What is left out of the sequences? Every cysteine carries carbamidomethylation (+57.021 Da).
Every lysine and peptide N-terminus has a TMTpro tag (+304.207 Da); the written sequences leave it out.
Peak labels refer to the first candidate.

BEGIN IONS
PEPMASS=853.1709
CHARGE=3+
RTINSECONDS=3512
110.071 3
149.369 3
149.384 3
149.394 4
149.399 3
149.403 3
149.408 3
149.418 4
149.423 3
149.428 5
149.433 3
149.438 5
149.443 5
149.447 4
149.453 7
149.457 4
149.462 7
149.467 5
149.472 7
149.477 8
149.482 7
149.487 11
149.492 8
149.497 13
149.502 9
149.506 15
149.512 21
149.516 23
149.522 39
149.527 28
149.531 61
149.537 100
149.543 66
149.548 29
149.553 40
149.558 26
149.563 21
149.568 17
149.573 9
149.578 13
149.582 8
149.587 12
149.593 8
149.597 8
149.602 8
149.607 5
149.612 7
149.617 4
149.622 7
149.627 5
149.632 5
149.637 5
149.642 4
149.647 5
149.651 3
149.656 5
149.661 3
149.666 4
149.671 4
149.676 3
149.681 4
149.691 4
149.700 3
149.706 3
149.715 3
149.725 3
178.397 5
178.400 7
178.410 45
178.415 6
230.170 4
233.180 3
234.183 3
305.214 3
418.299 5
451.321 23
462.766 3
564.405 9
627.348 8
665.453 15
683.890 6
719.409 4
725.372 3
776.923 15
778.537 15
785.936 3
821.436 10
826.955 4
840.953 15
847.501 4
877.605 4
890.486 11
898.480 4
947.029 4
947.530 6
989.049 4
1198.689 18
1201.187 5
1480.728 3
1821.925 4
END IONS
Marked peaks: y1 +K at 451.32, y2 +L at 564.41, y3 +T at 665.45, y4 +L at 778.54, y5 +V at 877.61, b5++ at 627.35, b6++ +L at 683.89, b7++ +A at 719.41, b8++ +D at 776.92, b9++ +Q at 840.95, b10++ +V at 890.49, b11++ +L at 947.03, prec-NH3+++ at 847.50, whole tag at 305.21, b11++ M+1 at 947.53
Leading candidate: EEKEELADQVLTLK
Confidence: strong, 90%
Modifications: only the fixed ones
Formula: C95[13C]21H196N20[15N]6O36
Monoisotopic mass: 2556.4832 Da
Precursor mass error: +3.0 ppm
Source protein: E3 ubiquitin-protein ligase BRE1A (RNF20, Q5VTR2)
Protein positions: 779-792
Protein's organism: Homo sapiens

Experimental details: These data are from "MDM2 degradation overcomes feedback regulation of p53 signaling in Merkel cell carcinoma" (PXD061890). The sample was sourced from Homo sapiens. The digest was prepared with trypsin. Instrument: Orbitrap Fusion Lumos; fragmentation: HCD.